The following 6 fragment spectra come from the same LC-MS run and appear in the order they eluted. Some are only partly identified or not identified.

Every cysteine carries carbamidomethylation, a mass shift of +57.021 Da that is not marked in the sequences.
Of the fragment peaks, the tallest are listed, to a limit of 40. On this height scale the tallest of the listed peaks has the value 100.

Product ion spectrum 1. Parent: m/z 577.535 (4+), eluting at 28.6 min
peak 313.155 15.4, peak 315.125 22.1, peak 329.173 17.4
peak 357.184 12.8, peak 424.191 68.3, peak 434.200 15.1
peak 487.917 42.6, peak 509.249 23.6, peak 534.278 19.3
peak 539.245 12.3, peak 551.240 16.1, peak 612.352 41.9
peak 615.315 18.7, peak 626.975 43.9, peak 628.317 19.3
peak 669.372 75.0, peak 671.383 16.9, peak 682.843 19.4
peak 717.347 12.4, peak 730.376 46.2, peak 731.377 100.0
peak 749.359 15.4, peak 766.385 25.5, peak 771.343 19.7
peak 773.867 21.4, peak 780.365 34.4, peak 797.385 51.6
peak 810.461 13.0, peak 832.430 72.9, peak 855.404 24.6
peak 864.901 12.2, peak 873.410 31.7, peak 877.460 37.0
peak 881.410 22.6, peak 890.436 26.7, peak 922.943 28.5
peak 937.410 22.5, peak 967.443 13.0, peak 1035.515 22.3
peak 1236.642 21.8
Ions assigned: no ion series assigned
Likeliest peptide: unidentified

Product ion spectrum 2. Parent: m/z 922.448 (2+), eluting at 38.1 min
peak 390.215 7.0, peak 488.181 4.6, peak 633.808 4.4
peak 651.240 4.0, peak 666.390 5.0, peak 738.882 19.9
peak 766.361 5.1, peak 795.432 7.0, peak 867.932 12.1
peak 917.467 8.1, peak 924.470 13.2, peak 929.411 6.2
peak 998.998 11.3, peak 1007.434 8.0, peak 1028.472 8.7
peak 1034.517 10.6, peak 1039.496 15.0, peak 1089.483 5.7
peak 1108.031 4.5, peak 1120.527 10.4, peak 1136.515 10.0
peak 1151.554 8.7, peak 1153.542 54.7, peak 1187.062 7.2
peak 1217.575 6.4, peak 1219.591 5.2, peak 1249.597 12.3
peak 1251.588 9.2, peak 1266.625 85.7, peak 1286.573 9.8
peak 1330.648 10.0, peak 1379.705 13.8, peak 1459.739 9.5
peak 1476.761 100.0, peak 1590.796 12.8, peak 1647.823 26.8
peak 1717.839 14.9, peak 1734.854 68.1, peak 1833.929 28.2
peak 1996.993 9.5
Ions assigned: no ion series assigned
Likeliest peptide: not identified

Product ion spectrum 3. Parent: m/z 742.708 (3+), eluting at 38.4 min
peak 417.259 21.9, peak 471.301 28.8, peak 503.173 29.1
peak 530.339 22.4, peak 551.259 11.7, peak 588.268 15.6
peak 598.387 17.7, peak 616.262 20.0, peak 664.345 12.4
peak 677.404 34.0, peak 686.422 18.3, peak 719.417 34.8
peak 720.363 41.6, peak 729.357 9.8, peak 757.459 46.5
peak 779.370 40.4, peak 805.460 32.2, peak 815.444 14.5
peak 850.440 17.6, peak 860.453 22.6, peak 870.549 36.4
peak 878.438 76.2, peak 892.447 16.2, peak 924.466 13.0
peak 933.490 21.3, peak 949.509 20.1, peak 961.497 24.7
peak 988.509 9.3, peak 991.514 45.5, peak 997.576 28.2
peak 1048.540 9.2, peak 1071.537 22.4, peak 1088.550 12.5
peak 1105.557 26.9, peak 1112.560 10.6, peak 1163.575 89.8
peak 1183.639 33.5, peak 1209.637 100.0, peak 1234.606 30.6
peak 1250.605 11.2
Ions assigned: no ion series assigned
Likeliest peptide: not identified

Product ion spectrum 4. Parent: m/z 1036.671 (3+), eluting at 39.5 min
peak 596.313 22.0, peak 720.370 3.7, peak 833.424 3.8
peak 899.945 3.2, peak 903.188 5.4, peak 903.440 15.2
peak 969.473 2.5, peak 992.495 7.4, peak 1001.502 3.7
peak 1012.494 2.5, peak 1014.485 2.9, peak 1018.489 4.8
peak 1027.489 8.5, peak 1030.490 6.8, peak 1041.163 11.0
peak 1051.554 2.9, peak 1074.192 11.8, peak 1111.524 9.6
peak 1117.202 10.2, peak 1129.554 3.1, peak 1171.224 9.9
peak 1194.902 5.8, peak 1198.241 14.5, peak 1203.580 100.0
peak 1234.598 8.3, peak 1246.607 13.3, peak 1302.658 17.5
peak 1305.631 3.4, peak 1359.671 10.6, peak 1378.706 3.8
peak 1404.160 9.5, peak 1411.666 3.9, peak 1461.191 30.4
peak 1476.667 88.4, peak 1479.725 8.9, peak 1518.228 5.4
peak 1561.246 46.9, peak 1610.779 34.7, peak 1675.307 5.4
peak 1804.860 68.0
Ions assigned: no ion series assigned
Likeliest peptide: no confident match

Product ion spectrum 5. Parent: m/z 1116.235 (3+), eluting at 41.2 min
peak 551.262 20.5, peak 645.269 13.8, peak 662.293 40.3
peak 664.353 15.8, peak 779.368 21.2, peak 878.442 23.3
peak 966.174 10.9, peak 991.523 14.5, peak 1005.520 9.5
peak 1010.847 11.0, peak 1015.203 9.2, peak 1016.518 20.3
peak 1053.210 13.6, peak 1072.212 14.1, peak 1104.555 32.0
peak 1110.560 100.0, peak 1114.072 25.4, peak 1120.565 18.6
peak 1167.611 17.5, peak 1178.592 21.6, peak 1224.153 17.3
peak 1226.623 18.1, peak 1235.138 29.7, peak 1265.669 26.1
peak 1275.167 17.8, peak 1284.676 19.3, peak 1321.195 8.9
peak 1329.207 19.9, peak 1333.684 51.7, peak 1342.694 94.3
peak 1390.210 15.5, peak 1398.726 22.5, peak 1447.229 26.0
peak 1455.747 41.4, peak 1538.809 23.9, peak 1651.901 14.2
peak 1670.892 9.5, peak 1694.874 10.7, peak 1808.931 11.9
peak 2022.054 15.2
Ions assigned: no ion series assigned
Likeliest peptide: unknown

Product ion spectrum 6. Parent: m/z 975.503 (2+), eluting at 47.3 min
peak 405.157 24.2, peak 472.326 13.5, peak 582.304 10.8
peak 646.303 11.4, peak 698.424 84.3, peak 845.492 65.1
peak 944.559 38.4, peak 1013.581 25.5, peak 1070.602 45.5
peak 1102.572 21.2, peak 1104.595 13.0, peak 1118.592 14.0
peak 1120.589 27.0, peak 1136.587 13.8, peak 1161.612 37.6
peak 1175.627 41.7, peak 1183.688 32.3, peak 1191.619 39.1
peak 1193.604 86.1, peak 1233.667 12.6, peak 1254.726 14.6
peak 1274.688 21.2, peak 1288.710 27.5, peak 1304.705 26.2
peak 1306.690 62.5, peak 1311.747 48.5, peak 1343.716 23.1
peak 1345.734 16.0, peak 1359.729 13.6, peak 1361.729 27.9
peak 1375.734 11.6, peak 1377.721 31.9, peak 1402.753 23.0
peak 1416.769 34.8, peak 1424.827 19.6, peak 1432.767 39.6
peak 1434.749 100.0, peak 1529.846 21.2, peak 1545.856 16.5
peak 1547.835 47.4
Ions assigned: no ion series assigned
Likeliest peptide: unassigned

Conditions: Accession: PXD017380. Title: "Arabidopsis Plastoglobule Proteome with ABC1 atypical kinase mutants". The sample was taken from Arabidopsis thaliana. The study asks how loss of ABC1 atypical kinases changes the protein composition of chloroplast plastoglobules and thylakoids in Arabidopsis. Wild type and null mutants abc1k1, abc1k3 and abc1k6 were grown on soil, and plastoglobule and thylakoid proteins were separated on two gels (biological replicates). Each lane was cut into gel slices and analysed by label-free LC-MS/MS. Conditions of this sample: strain: Col-0; time: 2.5 weeks growth; medium: soil, 16 hour photoperiod. Proteolytic enzyme: trypsin. MS instrument: Q Exactive.